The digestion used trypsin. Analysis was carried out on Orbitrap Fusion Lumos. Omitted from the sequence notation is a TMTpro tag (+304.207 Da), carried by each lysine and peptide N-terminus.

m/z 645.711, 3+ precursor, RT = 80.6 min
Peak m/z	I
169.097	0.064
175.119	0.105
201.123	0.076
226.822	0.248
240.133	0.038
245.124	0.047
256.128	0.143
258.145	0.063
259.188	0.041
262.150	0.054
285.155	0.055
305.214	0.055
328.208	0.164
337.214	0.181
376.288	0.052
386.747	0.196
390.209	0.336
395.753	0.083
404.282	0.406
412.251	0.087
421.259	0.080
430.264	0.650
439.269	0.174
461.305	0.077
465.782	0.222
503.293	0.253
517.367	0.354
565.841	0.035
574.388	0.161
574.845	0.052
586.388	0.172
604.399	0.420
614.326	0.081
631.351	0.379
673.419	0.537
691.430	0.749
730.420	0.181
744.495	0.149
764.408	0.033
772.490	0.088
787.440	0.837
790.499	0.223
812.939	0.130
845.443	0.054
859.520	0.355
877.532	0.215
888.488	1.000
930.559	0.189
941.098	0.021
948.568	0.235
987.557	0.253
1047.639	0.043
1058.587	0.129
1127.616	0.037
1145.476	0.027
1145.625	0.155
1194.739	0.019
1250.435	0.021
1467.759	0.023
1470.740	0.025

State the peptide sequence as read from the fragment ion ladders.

From precursor m/z 645.711 and charge 3+, the neutral mass comes to 1934.111 Da.

y series read C-terminus first; origin at water plus a proton (19.018):
y1 175.119: +156.101 = R
y2 262.150: +87.031 = S
y? 390.209: +128.059 = a mass that would fit Q, or A + G
y? 503.293: +113.084 = L/I
y? 631.351: +128.058 = Q
y? 730.420: +99.069 = V
y? 787.440: +57.020 = G
y? 888.488: +101.048 = T
y? 987.557: +99.069 = V
y? 1058.587: +71.030 = A
y? 1145.625: +87.038 = S
MH+ - last y ion: 789.49 = a gap (residues unknown)

Reading from the N-terminal end, the b series starts at a proton (1.007):
b1 404.282: +403.275 = V with the terminal +304.21
b2 517.367: +113.085 = L/I
b3 604.399: +87.032 = S
b4 691.430: +87.031 = S
b5 790.499: +99.069 = V
b6 877.532: +87.033 = S
b7 948.568: +71.036 = A
b8 1047.639: +99.071 = V

So far the sequence reads VLSSVSAVTGVQL(128.059 Da)SR, with masses in place of the unread parts. L is written for L/I.

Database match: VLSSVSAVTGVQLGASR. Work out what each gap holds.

The gap of 128.059 is GA, calculated 128.059.
Whole peptide: calculated 1934.112 Da, measured 1934.111.

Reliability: 99%
Fragment assignments: 175.119 y1; 201.123 int. LS; 240.133 int. VSA-H2O; 245.124 y2-NH3; 258.145 int. VSA; 262.150 y2; 285.155 int. GVQ; 305.214 tag ion; 376.288 a1; 390.209 y4; 404.282 b1; 503.293 y5; 517.367 b2; 586.388 b3-H2O; 604.399 b3; 614.326 y6-NH3; 631.351 y6; 673.419 b4-H2O; 691.430 b4; 730.420 y7; 772.490 b5-H2O; 787.440 y8; 790.499 b5; 859.520 b6-H2O; 877.532 b6; 888.488 y9; 930.559 b7-H2O; 948.568 b7; 987.557 y10; 1047.639 b8; 1058.587 y11; 1127.616 y12-H2O; 1145.625 y12